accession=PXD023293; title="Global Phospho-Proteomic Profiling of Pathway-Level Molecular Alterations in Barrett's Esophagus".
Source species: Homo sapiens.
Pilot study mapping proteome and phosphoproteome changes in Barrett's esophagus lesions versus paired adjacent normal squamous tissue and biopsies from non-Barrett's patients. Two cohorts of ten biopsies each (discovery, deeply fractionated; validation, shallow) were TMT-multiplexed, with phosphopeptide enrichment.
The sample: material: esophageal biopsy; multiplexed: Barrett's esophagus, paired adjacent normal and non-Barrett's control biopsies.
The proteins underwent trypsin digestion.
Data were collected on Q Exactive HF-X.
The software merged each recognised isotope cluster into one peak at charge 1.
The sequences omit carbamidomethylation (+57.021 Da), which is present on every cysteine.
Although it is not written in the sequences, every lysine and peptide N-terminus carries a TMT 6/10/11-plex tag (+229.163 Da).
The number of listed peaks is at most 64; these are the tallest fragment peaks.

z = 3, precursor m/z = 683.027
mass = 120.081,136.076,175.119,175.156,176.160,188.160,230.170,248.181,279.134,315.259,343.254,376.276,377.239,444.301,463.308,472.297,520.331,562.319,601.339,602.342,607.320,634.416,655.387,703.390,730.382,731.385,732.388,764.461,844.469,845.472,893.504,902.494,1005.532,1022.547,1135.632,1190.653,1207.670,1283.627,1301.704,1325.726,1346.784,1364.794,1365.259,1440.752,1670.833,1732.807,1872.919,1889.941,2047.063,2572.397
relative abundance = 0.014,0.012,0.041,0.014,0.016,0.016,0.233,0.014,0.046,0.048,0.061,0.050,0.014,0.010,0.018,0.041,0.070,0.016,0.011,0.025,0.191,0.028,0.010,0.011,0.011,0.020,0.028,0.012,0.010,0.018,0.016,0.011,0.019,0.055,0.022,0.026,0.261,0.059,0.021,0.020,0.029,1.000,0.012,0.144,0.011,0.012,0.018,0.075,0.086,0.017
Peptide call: FGQYNKEDPTSFR
Match confidence: good, 90%
Also possible: nothing close
Modified residues: only the fixed ones
Elemental formula: C87[13C]8H141N21[15N]2O27
Calculated monoisotopic mass: 2046.0576 Da
Explained intensity: 26%
Cleavages seen: 5 of 12
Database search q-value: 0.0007
Precursor neutral mass: 2046.059 Da
Order not shown by the fragments: G2-Q3, Y4-E7, P9-F12
Peak annotations: 175.119 [y1], 607.320 [y5], 1670.833 [y12], 377.239 [b1], 562.319 [b3], 1325.726 [b7], 1440.752 [b8], 2047.063 [p], 120.081 [immonium F], 136.076 [immonium Y], 230.170 [whole tag]